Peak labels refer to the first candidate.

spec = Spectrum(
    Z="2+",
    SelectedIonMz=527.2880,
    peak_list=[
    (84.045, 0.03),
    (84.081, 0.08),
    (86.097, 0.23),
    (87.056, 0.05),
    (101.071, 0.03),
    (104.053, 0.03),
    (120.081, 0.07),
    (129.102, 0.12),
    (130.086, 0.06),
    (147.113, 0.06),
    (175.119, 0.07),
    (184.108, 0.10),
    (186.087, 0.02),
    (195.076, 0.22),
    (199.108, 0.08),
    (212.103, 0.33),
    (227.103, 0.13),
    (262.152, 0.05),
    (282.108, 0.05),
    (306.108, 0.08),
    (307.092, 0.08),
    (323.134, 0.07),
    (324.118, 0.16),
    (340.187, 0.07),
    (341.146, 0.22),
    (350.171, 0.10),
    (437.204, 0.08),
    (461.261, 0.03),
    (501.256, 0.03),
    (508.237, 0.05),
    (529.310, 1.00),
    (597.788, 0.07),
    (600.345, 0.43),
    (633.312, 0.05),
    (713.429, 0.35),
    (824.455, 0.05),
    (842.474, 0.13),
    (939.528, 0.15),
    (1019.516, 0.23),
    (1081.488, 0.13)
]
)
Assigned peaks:
y1+ +R	175.119
y2+ +S	262.152
y5+ +PGI	529.310
y6+ +A	600.345
y7+ +L	713.429
y8+ +E	842.474
y9+ +P	939.528
b2+ +NP	212.103
b3+ +E	341.146
y9-H2O++	461.261
b2-NH3+	195.076
b3-H2O+	323.134
b3-NH3+	324.118
b4-NH3+	437.204
b5-NH3+	508.237
a1+	87.056
a2+	184.108
PE-CO internal	199.108
PE internal	227.103
PEL internal	340.187
imm(E-H2O)	84.045
imm(L/I)	86.097
Putative IDs:
1) NPELAPGISR: near certain
Modifications: none; Formula: C45H76N14O15; Monoisotopic mass: 1052.5615 Da; Precursor error: -0.0 ppm; Backbone bonds with an ion: 7 of 9; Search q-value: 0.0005; Taxon: Nematostella vectensis; Residues the ladder does not order: P6-I8

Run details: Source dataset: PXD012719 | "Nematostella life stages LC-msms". Taxon: Nematostella vectensis. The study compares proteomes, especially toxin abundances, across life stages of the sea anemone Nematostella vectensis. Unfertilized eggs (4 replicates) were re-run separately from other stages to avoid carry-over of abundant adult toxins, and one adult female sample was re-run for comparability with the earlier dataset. Digestion enzyme: trypsin. The spectra were recorded on Q Exactive. Peaks come from MaxQuant's processed lists, in which most multiply charged fragments are given as 1+.